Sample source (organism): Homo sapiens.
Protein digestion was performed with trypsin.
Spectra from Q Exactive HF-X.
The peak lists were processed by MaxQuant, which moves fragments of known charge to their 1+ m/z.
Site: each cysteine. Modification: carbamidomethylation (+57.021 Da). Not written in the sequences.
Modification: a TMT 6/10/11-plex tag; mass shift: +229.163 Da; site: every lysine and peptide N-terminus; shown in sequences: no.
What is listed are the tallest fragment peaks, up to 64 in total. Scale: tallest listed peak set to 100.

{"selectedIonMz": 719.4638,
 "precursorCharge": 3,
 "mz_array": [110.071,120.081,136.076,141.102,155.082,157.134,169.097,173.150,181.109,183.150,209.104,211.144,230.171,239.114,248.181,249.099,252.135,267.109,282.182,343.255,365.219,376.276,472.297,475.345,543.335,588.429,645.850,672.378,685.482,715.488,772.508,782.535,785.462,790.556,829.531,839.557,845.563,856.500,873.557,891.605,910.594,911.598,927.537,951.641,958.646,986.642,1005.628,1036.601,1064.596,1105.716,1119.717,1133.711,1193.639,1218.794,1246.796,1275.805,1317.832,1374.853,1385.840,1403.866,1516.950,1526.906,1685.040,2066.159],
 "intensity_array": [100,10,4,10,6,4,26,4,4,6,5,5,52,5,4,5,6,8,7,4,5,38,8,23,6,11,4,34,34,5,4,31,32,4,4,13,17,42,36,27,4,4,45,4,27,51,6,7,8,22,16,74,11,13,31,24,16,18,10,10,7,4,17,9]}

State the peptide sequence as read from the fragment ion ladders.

Precursor (3+) at m/z 719.4638: neutral mass 2155.370 Da.

y ions read from the C-terminal end; the starting point is water plus a proton (19.018):
y1 376.276: +357.258 = K(+229.16)
y2 475.345: +99.069 = V
y3 588.429: +113.084 = L/I
y4 685.482: +97.053 = P
y5 782.535: +97.053 = P
y6 839.557: +57.022 = G
y7 910.594: +71.037 = A
From the last y ion up to MH+: 1245.78 = residues left unassigned

b series | from N-terminus | start H+ (1.007):
b2 715.488: +714.481 = a gap consistent with K(+229.16) + Q, after taking off the terminal +229.16
b3 772.508: +57.020 = G
b4 873.557: +101.049 = T
b5 986.642: +113.085 = L/I
b6 1133.711: +147.069 = F
b7 1246.796: +113.085 = L/I
b8 1317.832: +71.036 = A
b9 1374.853: +57.021 = G

Result: <gap 714.481>GTLFLAGPPLVK, incomplete where a mass is shown. L is written for L/I.

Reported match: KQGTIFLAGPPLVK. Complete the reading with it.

714.481 Da is (+229.16)-K(+229.16)Q, whose residues add up to 714.479.
The whole peptide comes to 2155.370 Da, against 2155.370 measured.

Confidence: confident
Fragment ions: 376.276: y1; 475.345: y2; 588.429: y3; 685.482: y4; 782.535: y5; 839.557: y6; 910.594: y7; 715.488: b2; 772.508: b3; 873.557: b4; 986.642: b5; 1133.711: b6; 1246.796: b7; 1317.832: b8; 1374.853: b9; 845.563: a4; 958.646: a5; 1105.716: a6; 1218.794: a7; 252.135: internal-GPP; 365.219: internal-GPPL; 120.081: F immonium; 230.171: whole tag; 911.598: y7+i